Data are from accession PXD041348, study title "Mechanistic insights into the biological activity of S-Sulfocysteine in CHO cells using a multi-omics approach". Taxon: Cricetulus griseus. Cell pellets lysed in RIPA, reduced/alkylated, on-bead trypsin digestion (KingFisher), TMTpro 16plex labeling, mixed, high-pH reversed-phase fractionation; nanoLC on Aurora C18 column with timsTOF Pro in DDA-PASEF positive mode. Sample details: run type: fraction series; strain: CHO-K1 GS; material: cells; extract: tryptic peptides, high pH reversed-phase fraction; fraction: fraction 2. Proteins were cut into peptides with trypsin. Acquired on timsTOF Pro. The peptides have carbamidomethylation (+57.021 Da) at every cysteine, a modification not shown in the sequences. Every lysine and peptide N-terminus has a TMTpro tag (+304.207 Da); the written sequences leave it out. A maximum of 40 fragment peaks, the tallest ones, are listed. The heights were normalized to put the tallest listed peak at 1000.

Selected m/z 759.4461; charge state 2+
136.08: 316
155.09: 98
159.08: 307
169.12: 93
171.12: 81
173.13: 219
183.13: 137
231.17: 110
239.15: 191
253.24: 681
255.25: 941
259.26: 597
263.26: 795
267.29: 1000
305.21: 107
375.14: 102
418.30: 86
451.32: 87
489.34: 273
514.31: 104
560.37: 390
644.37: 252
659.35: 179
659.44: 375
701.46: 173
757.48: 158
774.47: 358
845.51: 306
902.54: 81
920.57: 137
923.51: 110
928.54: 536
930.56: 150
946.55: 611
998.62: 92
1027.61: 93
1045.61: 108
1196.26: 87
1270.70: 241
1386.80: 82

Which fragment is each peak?
231.17 (y2) | 418.30 (b1) | 489.34 (b2) | 560.37 (b3) | 659.44 (b4) | 774.47 (b5) | 845.51 (b6) | 946.55 (b7) | 1045.61 (b8) | 1386.80 (b11) | 928.54 (b7-H2O) | 1027.61 (b8-H2O) | 1270.70 (b10-NH3)

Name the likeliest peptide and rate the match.
LAAVDATVNQVL (firm, 99%)

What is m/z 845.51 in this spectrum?
Ion b6 is the peak at m/z 845.51: the first 6 residues (LAAVDA), charge 1+.

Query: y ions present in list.
y2.

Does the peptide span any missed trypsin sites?
The peptide contains none.